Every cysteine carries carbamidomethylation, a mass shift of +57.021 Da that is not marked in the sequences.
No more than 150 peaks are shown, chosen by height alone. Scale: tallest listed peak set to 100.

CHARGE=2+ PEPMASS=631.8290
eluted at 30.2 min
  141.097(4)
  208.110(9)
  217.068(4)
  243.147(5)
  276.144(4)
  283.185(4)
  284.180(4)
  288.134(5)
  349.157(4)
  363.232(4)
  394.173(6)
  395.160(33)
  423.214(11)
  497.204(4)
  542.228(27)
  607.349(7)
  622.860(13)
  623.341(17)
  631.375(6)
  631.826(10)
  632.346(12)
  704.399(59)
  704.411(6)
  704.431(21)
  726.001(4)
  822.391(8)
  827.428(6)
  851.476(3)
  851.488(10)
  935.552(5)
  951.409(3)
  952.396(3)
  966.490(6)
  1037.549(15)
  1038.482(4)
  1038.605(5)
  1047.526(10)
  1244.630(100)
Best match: QPADFPAIFTR (secure, 99%)
Calculated mass: 1261.6455 Da | Bond coverage: 5 of 10 | Observed mass: 1261.643 Da | Residues whose order the peaks leave open: Q1-P2, A7-R11
Fragment assignments:
208.110: b2-H2O
394.173: b4-H2O
395.160: b4-NH3
542.228: b5-NH3
607.349: y5
623.341: prec-NH3++
631.826: prec++
704.411: y6
822.391: b8-H2O
851.476: y7
966.490: y8
1037.549: y9

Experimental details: The sample was taken from Opisthorchis viverrini. The sample: material: 120k extracellular vesicles from adult worm excretory/secretory products; medium: RPMI 1640 with 1% glucose; extract: intravesicular cargo proteins (sonication release); fraction: gel slice 4. Proteins were subjected to digestion with trypsin. Instrument = TripleTOF 6600.